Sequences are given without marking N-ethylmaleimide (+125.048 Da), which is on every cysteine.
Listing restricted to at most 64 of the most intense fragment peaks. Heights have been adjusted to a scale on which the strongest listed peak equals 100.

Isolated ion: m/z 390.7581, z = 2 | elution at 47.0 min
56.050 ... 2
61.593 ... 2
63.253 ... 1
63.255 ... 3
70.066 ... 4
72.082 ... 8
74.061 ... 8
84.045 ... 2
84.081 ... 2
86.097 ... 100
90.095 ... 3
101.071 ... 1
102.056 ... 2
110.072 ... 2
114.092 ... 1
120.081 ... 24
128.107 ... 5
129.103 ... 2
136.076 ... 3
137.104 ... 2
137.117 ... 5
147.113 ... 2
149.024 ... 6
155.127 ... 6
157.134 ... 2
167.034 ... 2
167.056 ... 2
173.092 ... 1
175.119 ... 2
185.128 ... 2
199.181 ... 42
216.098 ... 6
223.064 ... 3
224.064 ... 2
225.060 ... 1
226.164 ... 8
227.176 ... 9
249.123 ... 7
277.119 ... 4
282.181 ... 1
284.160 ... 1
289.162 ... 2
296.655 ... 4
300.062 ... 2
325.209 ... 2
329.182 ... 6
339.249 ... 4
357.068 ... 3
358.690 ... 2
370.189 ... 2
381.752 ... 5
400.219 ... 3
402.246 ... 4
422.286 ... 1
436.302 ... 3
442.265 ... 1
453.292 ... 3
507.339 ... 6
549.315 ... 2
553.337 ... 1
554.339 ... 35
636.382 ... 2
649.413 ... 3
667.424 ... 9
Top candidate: LLTNLAK(+8) (very strong)
Modified residues: a heavy SILAC label on K7; Elemental formula: C29[13C]6H65N7[15N]2O10; Theoretical neutral mass: 779.4996 Da; Bond coverage: 6 of 6
Fragment annotation: 86.097 imm. L/I, 199.181 a2, 554.339 y5, 667.424 y6, 227.176 b2, 226.164 y2, 74.061 imm. T, 329.182 int LTN, 155.127 y1, 216.098 int TN, 381.752 precursor-H2O++, 137.117 y1-H2O, 339.249 y3, 649.413 y6-H2O, 400.219 int TNLA, 453.292 y4, 325.209 y6-H2O++, 185.128 int LA, 157.134 int LA-CO, 442.265 b4

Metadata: The sample originates from Drosophila melanogaster. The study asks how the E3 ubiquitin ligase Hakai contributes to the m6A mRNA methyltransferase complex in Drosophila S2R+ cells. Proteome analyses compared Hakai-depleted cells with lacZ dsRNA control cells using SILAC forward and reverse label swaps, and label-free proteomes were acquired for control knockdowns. Experimental condition: strain: S2R+; material: cells; silac mix: Hakai knockdown (heavy) vs lacZ control knockdown (light), forward. Cleaved with trypsin. Note that the data were acquired on Q Exactive Plus with HCD fragmentation.